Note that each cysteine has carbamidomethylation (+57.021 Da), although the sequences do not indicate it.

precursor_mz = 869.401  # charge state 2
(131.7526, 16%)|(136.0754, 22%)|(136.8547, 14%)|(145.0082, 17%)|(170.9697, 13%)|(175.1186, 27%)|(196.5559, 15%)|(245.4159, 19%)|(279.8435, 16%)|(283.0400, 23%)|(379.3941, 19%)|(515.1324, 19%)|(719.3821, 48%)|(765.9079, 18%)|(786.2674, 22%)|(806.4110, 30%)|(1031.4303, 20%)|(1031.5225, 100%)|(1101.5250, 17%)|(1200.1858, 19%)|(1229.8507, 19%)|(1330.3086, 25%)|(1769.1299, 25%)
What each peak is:
mz,ion
136.08,Imm-Y
175.12,y1
719.38,y6
806.41,y7
1031.52,y9
Interpretation: YNGNSGNPQSPYGQVR (confidence 0.90)
Calculated monoisotopic mass: 1736.7867 Da; Share of listed intensity explained: 40%; Bonds covered: 4 of 15; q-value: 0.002; Protein: Fibronectin (FN1, A0A671XN03); Location: 2130-2145; Species: Sparus aurata; Observed mass: 1736.787 Da; Stretches of unproven order: Y1-N7, P8-Q9, P11-V15

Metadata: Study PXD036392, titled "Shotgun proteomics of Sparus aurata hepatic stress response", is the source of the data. Biological source: Sparus aurata. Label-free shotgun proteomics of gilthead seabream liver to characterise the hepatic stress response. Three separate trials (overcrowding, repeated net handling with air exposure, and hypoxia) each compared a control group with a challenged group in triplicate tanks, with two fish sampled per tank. Sample details: material: liver; trial: hypoxia; time: 48 h. Digestion protease: trypsin. Acquisition was done on Q Exactive.